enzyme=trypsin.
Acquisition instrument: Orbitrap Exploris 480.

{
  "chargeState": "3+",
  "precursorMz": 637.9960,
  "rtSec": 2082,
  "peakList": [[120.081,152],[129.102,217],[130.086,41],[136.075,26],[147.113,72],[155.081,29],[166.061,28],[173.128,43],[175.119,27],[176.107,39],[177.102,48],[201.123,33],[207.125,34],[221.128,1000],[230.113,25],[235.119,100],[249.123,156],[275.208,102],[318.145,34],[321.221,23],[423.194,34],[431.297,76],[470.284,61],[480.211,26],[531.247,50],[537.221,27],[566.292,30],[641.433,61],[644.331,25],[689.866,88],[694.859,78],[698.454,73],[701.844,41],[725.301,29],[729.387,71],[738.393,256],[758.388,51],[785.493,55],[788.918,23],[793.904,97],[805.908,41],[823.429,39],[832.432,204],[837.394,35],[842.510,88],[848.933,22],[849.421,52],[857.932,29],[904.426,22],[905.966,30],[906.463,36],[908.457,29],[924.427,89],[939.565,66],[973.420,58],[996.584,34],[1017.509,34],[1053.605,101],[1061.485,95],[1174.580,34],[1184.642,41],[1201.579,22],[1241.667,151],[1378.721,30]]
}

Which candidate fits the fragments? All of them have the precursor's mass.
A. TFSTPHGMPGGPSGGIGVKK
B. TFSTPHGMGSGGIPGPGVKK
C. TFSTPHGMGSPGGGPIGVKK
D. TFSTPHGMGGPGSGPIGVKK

Choice D (TFSTPHGMGGPGSGPIGVKK). Matching b and y ions: 14 for A, 14 for B, 17 for C and 22 for D.

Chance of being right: 99%
Fragment ions:
imm(F) 120.081
y1-H2O 129.102
y1-NH3 130.086
y1 147.113
GP internal 155.081
PH-CO internal 207.125
a2 221.128
PH internal 235.119
b2 249.123
y2 275.208
b3-H2O 318.145
y6 2+ 321.221
y4 431.297
y10 2+ 470.284
PHGMGG internal 537.221
y6 641.433
y15 2+ 689.866
y7 698.454
y16-H2O 2+ 729.387
y16 2+ 738.393
y8 785.493
y17 2+ 788.918
y18-H2O 2+ 823.429
y18 2+ 832.432
y9 842.510
y19 2+ 905.966
y19 2+ isotope 906.463
y10 939.565
b10 973.420
y11 996.584
y12 1053.605
y13 1184.642
y14 1241.667
y15 1378.721